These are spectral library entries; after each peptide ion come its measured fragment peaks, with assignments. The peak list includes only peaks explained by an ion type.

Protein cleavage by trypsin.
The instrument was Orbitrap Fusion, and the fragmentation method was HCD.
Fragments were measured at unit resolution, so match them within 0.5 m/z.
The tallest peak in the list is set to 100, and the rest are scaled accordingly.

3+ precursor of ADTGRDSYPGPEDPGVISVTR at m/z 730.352
136.16 (12) [imm(Y)]
159.13 (6) [a2]
175.19 (7) [y1]
187.08 (23) [b2]
276.29 (7) [y2]
414.75 (19) [y8^2]
462.31 (23) [y4]
463.32 (6) [y4 13C]
501.43 (7) [b5]
575.46 (28) [y5]
576.39 (8) [y5 13C]
662.43 (10) [y13^2]
674.56 (7) [y6]
703.39 (10) [b7]
828.55 (100) [y8]
829.54 (47) [y8 13C]
838.42 (32) [a8]
866.40 (54) [b8]
867.49 (23) [b8 13C]
943.54 (34) [y9]
944.59 (12) [y9 13C]
1020.48 (25) [b10]
1021.49 (14) [b10 13C]
1054.61 (6) [y10-H2O]
1072.68 (8) [y10]
1073.60 (6) [y10 13C]
1226.69 (8) [y12]
1227.62 (6) [y12 13C]
1361.62 (13) [b13]
1362.70 (11) [b13 13C]
ID confidence: almost certain, 99%